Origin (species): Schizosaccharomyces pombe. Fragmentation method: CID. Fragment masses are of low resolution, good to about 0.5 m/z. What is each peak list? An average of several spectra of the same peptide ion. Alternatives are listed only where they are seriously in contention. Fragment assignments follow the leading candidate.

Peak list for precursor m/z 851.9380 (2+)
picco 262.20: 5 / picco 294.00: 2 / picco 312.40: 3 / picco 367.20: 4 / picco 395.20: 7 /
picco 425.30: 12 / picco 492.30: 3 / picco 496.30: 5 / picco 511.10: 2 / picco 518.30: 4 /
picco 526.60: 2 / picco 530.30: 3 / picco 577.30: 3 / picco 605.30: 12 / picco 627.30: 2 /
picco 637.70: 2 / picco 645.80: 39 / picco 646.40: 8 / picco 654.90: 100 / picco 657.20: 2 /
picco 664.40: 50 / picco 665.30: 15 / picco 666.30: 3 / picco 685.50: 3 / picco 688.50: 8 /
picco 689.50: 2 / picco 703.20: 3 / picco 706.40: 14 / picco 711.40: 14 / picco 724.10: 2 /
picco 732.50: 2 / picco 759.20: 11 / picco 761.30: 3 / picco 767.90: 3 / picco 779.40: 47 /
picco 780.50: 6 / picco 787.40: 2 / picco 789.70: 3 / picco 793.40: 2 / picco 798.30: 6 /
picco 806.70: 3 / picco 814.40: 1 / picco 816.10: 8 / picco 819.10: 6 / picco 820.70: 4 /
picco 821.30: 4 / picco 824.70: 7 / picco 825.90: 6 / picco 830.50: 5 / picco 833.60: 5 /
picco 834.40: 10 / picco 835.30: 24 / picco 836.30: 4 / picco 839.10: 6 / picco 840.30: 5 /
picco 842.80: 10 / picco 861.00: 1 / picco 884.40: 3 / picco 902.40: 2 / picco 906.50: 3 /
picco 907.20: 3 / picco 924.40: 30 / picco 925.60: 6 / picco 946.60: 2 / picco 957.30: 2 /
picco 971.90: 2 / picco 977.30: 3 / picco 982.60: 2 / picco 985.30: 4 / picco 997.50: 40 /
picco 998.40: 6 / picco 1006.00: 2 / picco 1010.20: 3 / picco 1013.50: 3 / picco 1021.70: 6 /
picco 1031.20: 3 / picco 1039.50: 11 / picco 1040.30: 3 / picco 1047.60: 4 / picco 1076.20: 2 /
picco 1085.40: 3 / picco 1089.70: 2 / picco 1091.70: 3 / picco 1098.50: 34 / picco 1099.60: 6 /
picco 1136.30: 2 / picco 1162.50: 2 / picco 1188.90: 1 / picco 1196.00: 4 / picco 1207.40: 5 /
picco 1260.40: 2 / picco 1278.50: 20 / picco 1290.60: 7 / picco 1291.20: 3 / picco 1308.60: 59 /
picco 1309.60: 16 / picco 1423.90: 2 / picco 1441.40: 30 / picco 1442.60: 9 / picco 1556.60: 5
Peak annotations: 654.90 is y12++, 1308.60 is y12, 664.40 is y6, 779.40 is y7, 997.50 is y9, 645.80 is y12-H2O++, 1098.50 is y10, 924.40 is b9, 835.30 is b8-H2O, 1278.50 is b13, 1309.60 is y12 13C, 665.30 is y6 13C, 706.40 is b7, 711.40 is y13++, 605.30 is b6, 425.30 is y3, 1039.50 is b10, 842.80 is p-H2O++, 688.50 is b7-H2O, 1290.60 is y12-H2O, 395.20 is b4, 998.40 is y9 13C, 925.60 is b9 13C, 1099.60 is y10 13C, 780.50 is y7 13C, 1556.60 is b15, 496.30 is y4, 262.20 is y2, 367.20 is a4, 492.30 is b5, 906.50 is b9-H2O, 577.30 is a6, 761.30 is y7-H2O, 767.90 is y14++, 1040.30 is b10 13C
Best hit: Q[Gln->pyro-Glu]GLLPLTFADPAAYDK
ID confidence: near certain, 99%
PTMs: cyclisation to pyroglutamate on Q1 | Explained intensity: 71% | Source protein: Aconitate hydratase, mitochondrial (SPAC24C9.06c, O13966) | Protein positions: 708-723 | Protein's organism: Schizosaccharomyces pombe | Order not shown by the fragments: Q1-G2, F8-A9, P11-A12